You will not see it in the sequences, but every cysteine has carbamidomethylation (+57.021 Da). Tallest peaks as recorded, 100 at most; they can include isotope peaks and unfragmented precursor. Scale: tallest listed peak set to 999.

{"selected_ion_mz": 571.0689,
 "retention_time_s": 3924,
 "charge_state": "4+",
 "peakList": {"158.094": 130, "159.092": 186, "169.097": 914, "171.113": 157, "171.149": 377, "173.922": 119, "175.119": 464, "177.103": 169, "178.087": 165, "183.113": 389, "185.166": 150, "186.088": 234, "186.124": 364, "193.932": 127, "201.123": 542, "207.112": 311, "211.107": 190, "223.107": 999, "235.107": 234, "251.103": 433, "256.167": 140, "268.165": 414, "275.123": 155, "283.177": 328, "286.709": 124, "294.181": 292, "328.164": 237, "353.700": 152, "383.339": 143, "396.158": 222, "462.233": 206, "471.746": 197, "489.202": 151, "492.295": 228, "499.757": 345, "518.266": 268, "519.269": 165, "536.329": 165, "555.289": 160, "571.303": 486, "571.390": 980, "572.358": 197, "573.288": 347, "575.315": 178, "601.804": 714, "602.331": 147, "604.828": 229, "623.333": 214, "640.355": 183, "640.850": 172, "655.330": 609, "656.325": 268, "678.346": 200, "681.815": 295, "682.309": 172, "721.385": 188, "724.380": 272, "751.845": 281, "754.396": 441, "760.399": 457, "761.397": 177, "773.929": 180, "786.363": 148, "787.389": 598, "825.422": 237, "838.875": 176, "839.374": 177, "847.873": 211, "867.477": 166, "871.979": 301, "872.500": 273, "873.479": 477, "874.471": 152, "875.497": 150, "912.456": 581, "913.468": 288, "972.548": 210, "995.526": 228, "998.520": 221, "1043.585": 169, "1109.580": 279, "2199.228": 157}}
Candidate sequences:
  AANPGKPVGPIAVNQIVHASNAR (0.99)
PTMs: none | Chemical formula: C99H165N33O29 | Mass error: +0.6 ppm | Protein: 2-nitropropane dioxygenase (nppD, Q1LRW8) | Position in protein: 71-93 | Protein's organism: Cupriavidus metallidurans | Measured neutral mass: 2280.246 Da
Explained peaks: 158.094: y1-NH3, 175.119: y1, 268.165: int GPI, 283.177: int PGK, 328.164: y6²⁺, 518.266: y5, 519.269: y5 M+1, 555.289: y10²⁺, 604.828: y11²⁺, 640.355: y12²⁺, 655.330: y6, 754.396: y7, 773.929: y15²⁺, 867.477: y8, 871.979: y17²⁺, 873.479: b18-H2O²⁺, 995.526: y9, 1109.580: y10

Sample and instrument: Taxonomy: Cupriavidus metallidurans CH34. Experimental condition: medium: Tris-buffered mineral salt medium with sodium gluconate. Digestion: trypsin. MS instrument: Orbitrap Exploris 480 | fragmentation: HCD.